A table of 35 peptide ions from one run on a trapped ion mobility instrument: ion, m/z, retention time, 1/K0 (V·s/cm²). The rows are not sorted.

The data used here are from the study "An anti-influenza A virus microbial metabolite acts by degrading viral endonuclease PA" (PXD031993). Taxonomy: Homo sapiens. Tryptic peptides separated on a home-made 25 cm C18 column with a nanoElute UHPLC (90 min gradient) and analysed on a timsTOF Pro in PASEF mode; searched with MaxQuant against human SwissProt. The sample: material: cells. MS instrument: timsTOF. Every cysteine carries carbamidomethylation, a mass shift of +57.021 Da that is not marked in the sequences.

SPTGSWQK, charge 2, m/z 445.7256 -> 1/K0 0.788, RT 10.6 min
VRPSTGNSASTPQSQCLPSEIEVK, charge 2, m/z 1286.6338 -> 1/K0 1.311, RT 34.4 min
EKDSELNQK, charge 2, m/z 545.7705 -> 1/K0 0.849, RT 6.7 min
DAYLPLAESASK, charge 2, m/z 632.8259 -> 1/K0 0.937, RT 45.4 min
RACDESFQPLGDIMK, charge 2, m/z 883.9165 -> 1/K0 1.114, RT 53.2 min
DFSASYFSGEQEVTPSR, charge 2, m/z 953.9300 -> 1/K0 1.141, RT 51.5 min
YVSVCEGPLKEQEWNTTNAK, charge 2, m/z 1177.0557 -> 1/K0 1.237, RT 40.6 min
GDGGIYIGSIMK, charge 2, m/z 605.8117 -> 1/K0 0.932, RT 54.8 min
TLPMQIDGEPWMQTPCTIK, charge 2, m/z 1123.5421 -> 1/K0 1.278, RT 74.3 min
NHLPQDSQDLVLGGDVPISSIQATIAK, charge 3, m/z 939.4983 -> 1/K0 1.021, RT 72.2 min
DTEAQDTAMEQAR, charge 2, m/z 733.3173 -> 1/K0 0.991, RT 14.7 min
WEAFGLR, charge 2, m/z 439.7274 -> 1/K0 0.790, RT 50.8 min
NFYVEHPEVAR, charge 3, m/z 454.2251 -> 1/K0 0.825, RT 27.7 min
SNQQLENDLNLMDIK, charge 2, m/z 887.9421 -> 1/K0 1.136, RT 63.7 min
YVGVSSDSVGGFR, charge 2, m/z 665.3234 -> 1/K0 0.958, RT 37.4 min
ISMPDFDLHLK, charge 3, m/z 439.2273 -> 1/K0 0.777, RT 63.8 min
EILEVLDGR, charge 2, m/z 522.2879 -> 1/K0 0.855, RT 52.4 min
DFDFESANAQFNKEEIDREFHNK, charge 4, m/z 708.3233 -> 1/K0 0.912, RT 52.0 min
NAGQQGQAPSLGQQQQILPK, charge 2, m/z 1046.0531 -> 1/K0 1.197, RT 38.0 min
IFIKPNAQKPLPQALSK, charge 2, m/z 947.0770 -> 1/K0 1.202, RT 35.3 min
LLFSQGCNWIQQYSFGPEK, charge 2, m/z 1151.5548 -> 1/K0 1.249, RT 80.3 min
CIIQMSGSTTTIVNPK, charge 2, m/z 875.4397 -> 1/K0 1.112, RT 48.8 min
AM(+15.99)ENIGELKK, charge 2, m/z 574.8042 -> 1/K0 0.901, RT 11.8 min
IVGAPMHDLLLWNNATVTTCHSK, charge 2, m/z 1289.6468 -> 1/K0 1.341, RT 63.0 min
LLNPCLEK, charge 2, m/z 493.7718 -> 1/K0 0.840, RT 29.2 min
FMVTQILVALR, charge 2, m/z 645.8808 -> 1/K0 0.953, RT 85.7 min
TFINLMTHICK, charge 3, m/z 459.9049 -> 1/K0 0.777, RT 55.0 min
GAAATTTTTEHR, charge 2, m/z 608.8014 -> 1/K0 0.938, RT 6.6 min
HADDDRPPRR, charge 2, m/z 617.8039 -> 1/K0 0.899, RT 5.0 min
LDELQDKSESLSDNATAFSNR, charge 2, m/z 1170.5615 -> 1/K0 1.271, RT 38.8 min
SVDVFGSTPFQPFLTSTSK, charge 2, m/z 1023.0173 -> 1/K0 1.200, RT 81.8 min
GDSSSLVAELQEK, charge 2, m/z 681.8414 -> 1/K0 0.973, RT 42.6 min
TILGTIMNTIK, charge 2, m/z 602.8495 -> 1/K0 0.922, RT 78.5 min
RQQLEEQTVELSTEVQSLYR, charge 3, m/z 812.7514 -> 1/K0 0.947, RT 62.2 min
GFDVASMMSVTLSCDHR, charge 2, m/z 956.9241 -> 1/K0 1.229, RT 72.0 min